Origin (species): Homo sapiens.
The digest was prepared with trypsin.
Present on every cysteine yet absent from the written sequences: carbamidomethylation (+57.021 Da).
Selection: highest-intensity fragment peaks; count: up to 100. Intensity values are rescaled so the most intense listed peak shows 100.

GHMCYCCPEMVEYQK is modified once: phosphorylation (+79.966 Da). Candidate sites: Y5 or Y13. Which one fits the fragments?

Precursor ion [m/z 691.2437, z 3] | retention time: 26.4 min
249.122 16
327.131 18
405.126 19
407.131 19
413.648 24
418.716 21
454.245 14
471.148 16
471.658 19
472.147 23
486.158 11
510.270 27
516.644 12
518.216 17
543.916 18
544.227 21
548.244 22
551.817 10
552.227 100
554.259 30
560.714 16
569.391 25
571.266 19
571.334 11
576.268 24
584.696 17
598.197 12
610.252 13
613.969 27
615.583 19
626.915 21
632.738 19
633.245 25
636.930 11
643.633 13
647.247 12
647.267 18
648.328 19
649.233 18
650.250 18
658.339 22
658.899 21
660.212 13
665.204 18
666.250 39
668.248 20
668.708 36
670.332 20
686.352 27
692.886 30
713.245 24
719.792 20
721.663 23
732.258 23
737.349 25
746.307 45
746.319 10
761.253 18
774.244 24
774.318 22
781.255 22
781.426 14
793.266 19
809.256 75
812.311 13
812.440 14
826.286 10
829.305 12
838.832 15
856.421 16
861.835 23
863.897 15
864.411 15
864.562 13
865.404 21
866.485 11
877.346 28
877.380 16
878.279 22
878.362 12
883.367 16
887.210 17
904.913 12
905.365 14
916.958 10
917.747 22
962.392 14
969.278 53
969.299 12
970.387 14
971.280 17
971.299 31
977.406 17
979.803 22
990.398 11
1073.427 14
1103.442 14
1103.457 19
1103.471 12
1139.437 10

When tested against y8++ at 552.227, b6+ at 809.256 and b7+ at 969.278, the placement at Y13 holds and the placement at Y5 does not. Site: Y13. Peptide: GHMCYCCPEMVEY[Phospho]QK.

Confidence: 0.99
Peak assignments: 405.126 [b6++], 472.147 [int VEY[Phospho]], 486.158 [b4+], 552.227 [y8++], 598.197 [b9++], 647.247 [y4+], 649.233 [b5+], 713.245 [b11++], 746.307 [y5+], 781.255 [a6+], 809.256 [b6+], 877.346 [y6+], 969.278 [b7+], 1103.442 [y8+]